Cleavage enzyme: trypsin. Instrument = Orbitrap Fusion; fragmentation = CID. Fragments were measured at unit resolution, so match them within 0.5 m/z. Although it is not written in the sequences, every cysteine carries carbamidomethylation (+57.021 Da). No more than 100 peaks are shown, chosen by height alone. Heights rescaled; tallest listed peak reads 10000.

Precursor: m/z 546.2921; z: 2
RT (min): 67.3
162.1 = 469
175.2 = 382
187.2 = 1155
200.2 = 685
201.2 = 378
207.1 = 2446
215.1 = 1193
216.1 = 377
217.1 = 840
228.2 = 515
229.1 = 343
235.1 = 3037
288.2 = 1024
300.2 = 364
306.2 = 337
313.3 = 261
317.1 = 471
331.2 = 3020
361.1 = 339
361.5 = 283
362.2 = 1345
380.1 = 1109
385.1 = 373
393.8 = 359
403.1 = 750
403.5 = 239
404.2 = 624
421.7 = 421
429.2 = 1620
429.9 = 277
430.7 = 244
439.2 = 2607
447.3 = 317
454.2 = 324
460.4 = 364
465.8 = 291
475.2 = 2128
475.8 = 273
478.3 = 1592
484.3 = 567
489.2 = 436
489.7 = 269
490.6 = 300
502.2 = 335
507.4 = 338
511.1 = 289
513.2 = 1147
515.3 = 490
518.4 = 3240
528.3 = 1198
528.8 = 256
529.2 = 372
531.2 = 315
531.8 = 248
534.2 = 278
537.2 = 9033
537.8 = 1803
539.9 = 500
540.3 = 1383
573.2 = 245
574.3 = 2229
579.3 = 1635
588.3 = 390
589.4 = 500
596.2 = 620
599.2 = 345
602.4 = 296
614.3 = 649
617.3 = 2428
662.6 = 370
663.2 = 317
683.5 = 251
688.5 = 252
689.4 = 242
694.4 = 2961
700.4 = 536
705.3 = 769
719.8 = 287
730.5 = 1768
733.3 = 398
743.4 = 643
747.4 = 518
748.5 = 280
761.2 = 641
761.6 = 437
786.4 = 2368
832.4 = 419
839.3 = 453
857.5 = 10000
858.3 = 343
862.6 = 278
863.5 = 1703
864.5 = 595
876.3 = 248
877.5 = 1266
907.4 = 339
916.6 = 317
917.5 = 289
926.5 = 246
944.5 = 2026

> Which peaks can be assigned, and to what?
precursor-H2O^2+ 537.2 | y4 518.4 | y7^2+ 439.2 | y5 617.3 | b5 574.3 | b4 475.2 | y6 730.5 | b3 362.2 | y7 877.5 | b2 215.1 | a2 187.2 | y3 404.2 | y1 175.2

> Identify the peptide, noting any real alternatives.
DVFLVNTQR (99%)

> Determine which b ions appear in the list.
b2, b3, b4 and b5.

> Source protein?
Plastid lipid-associated protein/fibrillin conserved domain-containing protein (AB1Y20_004121, A0AB34J918), residues 183 to 191.

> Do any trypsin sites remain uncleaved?
Missed sites: 0.

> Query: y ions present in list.
y1, y3, y4, y5, y6 and y7.